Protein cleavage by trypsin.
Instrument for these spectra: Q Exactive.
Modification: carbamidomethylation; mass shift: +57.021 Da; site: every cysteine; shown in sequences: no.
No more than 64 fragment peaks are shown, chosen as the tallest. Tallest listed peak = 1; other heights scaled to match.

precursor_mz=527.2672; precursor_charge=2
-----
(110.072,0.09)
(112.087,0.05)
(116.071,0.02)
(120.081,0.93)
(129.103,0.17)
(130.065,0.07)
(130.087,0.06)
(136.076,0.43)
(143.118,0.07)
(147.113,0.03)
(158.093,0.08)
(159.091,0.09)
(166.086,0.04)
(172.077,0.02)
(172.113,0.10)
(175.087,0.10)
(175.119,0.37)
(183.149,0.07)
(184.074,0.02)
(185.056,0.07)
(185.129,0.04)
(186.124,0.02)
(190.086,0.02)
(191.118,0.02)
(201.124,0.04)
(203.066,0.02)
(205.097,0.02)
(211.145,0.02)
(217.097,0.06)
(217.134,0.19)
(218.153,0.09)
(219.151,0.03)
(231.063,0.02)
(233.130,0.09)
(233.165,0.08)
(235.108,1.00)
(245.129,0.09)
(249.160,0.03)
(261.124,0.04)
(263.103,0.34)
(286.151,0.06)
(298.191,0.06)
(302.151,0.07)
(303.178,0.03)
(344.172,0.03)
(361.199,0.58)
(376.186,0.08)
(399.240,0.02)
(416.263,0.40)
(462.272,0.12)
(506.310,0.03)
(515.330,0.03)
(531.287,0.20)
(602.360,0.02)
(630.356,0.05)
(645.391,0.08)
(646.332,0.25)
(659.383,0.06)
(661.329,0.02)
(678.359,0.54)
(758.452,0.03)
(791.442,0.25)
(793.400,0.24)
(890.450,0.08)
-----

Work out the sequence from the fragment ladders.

The precursor at m/z 527.2672, charge 2+, has a neutral mass of 1052.520 Da.

y fragments, read from the C-terminus, starting with one water and one proton (19.018):
y1 175.119: +156.101 = R
y2 303.178: +128.059 = Q
y3 416.263: +113.085 = L/I
y4 531.287: +115.024 = D
y5 678.359: +147.072 = F
y6 791.442: +113.083 = L/I
Interval from the last y ion to the full peptide (MH+): 262.09 = maybe D + F, or M + M; order not shown

b fragments, read from the N-terminus, starting with one proton (1.007):
b2 263.103: +262.096 = maybe D + F, or M + M; order not shown
b3 376.186: +113.083 = L/I

Sequence with mass gaps: [262.096 Da]LFDLQR. Read L as L or I.

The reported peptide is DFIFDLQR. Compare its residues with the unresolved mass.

Gap 262.096 -> DF (262.095)
Total: 1052.529 Da calculated, 1052.520 Da from the precursor.

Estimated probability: 0.90
Peak identities: 112.087 [immonium R-NH3], 120.081 [immonium F], 158.093 [y1-NH3], 175.119 [y1], 235.108 [a2], 263.103 [b2], 286.151 [y2-NH3], 303.178 [y2], 376.186 [b3], 399.240 [y3-NH3], 416.263 [y3], 531.287 [y4], 661.329 [y5-NH3], 678.359 [y5], 791.442 [y6]